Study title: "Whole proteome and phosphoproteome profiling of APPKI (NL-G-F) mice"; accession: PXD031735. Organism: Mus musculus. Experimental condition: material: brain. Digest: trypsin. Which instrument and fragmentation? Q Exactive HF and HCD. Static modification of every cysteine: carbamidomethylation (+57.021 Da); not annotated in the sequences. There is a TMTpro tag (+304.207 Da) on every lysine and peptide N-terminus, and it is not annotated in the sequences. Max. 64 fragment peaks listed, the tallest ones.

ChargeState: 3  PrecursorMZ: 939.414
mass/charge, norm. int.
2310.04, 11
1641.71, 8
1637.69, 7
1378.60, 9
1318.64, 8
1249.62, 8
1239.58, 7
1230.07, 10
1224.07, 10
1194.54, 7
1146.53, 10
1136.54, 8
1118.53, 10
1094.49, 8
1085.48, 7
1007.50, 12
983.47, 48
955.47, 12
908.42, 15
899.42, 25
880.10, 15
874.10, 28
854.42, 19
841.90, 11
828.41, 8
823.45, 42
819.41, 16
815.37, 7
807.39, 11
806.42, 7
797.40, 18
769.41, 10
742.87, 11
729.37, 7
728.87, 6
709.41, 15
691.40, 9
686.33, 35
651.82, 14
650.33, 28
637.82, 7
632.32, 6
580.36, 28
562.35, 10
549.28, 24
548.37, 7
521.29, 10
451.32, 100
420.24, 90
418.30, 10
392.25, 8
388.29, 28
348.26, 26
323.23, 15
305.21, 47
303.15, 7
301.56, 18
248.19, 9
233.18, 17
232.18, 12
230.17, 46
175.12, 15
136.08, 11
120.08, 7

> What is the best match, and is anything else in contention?
  DETFGEYRS(+79.97)LES(+79.97)DNEEK: 99%

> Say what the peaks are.
120.08 → Imm-F
136.08 → Imm-Y
305.21 → intact tag
392.25 → a1
420.24 → b1
451.32 → y1
521.29 → a2
549.28 → b2
562.35 → y2-18
580.36 → y2
632.32 → b3-18
650.33 → b3
651.82 → b8^2
686.33 → b9-98^2
691.40 → y3-18
709.41 → y3
742.87 → b10-98^2
769.41 → a4
797.40 → b4
806.42 → y4-17
807.39 → b11-98^2
823.45 → y4
854.42 → b5
955.47 → a6
983.47 → b6
1007.50 → y6-98
1085.48 → y15-98^2
1118.53 → a7
1136.54 → y7-98
1146.53 → b7
1249.62 → y8-98

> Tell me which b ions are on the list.
b1, b2, b3, b4, b5, b6, b7 and b8.

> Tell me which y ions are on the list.
y1, y2, y3 and y4.